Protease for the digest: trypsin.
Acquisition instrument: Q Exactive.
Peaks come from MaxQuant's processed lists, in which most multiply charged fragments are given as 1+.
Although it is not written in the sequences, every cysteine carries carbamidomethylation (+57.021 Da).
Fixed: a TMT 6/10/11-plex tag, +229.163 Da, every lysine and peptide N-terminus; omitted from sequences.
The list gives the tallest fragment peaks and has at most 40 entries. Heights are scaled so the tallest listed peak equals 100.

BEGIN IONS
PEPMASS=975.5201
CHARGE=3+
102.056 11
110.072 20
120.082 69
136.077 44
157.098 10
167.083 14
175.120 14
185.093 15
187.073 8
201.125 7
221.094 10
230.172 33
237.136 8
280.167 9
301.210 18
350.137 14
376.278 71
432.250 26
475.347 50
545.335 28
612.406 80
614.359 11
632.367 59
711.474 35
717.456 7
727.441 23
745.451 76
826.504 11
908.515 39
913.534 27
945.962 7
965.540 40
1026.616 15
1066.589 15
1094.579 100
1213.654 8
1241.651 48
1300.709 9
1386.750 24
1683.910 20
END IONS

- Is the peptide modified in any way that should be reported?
  Nope.

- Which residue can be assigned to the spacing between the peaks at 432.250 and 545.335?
  A residue mass of 113.084, that of leucine or isoleucine (L/I), matches the observed gap of 113.085.

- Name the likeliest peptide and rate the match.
  1) AMISIYGEFPSLSGSELSDVHVK (almost certain)

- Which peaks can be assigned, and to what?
  102.056 imm E; 110.072 imm H; 120.082 imm F; 136.077 imm Y; 157.098 internal PS-CO; 167.083 internal PS-H2O; 185.093 internal PS; 187.073 internal GE; 201.125 internal IS; 221.094 internal YG; 230.172 cleaved tag; 237.136 internal VH; 301.210 b1+; 350.137 internal YGE; 376.278 y1+; 432.250 b2+; 475.347 y2+; 545.335 b3+; 612.406 y3+; 614.359 b4-H2O+; 632.367 b4+; 711.474 y4+; 717.456 a5+; 727.441 b5-H2O+; 745.451 b5+; 826.504 y5+; 908.515 b6+; 913.534 y6+; 965.540 b7+; 1026.616 y7+; 1066.589 a8+; 1094.579 b8+; 1213.654 a9+; 1241.651 b9+; 1386.750 y11+; 1683.910 y14+

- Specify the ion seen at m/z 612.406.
  Ion: y3+. m/z: 612.406. Corresponds to the last 3 residues (HVK), charge 1+.

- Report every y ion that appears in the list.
  y1, y2, y3, y4, y5, y6, y7, y11 and y14.